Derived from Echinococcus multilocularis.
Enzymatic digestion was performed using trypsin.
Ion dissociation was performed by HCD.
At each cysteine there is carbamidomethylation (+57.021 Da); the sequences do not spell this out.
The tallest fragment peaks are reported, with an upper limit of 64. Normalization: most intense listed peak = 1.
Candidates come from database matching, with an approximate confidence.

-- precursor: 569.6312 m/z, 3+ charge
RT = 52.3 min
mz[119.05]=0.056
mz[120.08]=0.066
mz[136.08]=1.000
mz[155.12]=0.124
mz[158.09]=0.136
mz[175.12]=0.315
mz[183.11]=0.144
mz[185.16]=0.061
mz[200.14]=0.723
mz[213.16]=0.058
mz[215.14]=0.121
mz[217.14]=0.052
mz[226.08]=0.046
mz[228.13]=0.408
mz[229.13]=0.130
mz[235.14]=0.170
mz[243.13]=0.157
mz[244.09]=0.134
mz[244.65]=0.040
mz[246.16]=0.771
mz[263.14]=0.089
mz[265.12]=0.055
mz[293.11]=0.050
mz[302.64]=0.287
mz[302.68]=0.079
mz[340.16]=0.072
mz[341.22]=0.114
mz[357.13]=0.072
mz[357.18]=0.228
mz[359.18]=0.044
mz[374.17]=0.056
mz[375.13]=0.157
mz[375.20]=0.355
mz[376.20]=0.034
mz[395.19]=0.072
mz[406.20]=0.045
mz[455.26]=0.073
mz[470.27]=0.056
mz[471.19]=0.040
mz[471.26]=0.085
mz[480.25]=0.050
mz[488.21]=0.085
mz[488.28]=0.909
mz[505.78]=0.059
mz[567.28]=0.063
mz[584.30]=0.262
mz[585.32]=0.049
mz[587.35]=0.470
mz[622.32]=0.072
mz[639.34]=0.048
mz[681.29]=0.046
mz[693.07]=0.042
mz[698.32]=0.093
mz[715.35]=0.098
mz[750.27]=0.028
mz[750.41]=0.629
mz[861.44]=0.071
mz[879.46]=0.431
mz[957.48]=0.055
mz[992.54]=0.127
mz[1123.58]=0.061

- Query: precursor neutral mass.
  Computed: 1705.872 Da. Method: (m/z − 1.00728) × 3.

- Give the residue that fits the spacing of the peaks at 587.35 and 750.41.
  The difference is 163.06, which corresponds to tyrosine (Y), residue mass 163.06.

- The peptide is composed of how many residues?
  The peptide is 14 residues long.

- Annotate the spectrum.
  136.08	Y immonium
488.28	y(4)
246.16	y(2)
200.14	a(2)
750.41	y(6)
587.35	y(5)
879.46	y(7)
228.13	b(2)
375.20	y(3)
175.12	y(1)
584.30	b(5)
357.18	int LNE
235.14	int YV-28
375.13	int NEM
243.13	int IE
158.09	y(1)-17
244.09	int NE
229.13	y(2)-17
992.54	y(8)
215.14	int IE-28
341.22	b(3)
715.35	b(6)
698.32	b(6)-17
263.14	int YV
471.26	y(4)-17
455.26	b(4)
861.44	y(7)-18
567.28	b(5)-17
1123.58	y(9)
185.16	int VL-28
213.16	int VL
374.17	int EMI
265.12	int EY-28
957.48	b(8)
293.11	int EY
226.08	int NE-18
406.20	int IEY
244.65	y(4)^2+

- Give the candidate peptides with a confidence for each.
  NILNEMIEYVLEAR (high)

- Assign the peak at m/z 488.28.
  The peak at m/z 488.28 is the ion y(4), which here means the last 4 residues (LEAR), charge 1+.

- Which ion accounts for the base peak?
  The ion Y immonium gives the peak at m/z 136.08; it corresponds to the immonium ion of tyrosine.

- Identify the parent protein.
  Serine/threonine protein phosphatase 2A regulatory subunit (EmuJ_000543500, A0A068Y086), residues 120 to 133.

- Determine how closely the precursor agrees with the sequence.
  Theoretical m/z = 569.6309, thus error = +0.5 ppm.